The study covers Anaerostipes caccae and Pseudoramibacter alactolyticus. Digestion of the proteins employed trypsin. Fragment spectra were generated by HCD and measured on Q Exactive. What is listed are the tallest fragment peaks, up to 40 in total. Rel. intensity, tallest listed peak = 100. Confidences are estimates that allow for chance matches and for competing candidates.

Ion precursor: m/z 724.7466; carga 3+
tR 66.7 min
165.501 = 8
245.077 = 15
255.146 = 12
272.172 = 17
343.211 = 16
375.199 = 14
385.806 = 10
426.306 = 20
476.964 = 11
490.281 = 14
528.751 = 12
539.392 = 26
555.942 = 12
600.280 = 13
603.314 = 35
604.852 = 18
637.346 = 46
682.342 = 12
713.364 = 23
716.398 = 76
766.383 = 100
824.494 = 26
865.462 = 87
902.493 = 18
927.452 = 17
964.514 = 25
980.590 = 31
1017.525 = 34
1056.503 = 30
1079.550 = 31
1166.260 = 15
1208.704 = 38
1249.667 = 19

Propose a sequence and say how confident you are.
KVVVIGGGNVGLDVVEFFAPR [0.99]

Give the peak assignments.
y6 766.383, y7 865.462, y5 637.346, b13 1208.704, b11 980.590, y9 1079.550, b9 824.494, b5 539.392, y8 964.514, b4 426.306, y11 1249.667, b13^2+ 604.852, y2 272.172, y3 343.211, y4 490.281, y2-NH3 255.146

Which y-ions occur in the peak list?
y2, y3, y4, y5, y6, y7, y8, y9 and y11.